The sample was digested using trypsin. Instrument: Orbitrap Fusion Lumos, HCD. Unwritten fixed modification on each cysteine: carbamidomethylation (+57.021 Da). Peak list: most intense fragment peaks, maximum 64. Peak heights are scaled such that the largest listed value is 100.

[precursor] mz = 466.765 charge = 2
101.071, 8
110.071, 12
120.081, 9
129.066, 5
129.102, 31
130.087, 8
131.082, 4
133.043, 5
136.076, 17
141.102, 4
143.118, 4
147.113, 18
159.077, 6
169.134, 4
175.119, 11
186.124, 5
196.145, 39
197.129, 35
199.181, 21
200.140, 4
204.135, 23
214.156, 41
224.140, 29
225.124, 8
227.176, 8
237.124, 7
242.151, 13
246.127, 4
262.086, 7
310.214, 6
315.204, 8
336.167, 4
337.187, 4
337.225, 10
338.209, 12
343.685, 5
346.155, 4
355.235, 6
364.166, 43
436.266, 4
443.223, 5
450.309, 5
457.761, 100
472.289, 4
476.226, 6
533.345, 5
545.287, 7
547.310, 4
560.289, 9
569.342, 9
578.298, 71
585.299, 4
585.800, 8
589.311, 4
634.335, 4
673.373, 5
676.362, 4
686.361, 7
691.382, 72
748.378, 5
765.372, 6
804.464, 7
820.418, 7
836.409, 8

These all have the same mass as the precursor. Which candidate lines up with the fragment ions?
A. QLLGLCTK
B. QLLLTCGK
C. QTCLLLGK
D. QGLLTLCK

Best fit: B

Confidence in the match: 99%
Fragment matches:
| m/z | ion |
|---|---|
| 101.071 | a1 |
| 129.102 | y1-H2O |
| 130.087 | y1-NH3 |
| 133.043 | immonium C(cam) |
| 147.113 | y1 |
| 186.124 | y2-H2O |
| 199.181 | internal LL-CO |
| 204.135 | y2 |
| 214.156 | a2 |
| 224.140 | b2-H2O |
| 225.124 | b2-NH3 |
| 227.176 | internal LL |
| 242.151 | b2 |
| 262.086 | internal TC |
| 337.187 | y6-H2O++ |
| 337.225 | b3-H2O |
| 338.209 | b3-NH3 |
| 346.155 | y3-H2O |
| 355.235 | b3 |
| 364.166 | y3 |
| 450.309 | b4-H2O |
| 457.761 | precursor-H2O++ |
| 560.289 | y5-H2O |
| 578.298 | y5 |
| 673.373 | y6-H2O |
| 691.382 | y6 |
| 804.464 | y7 |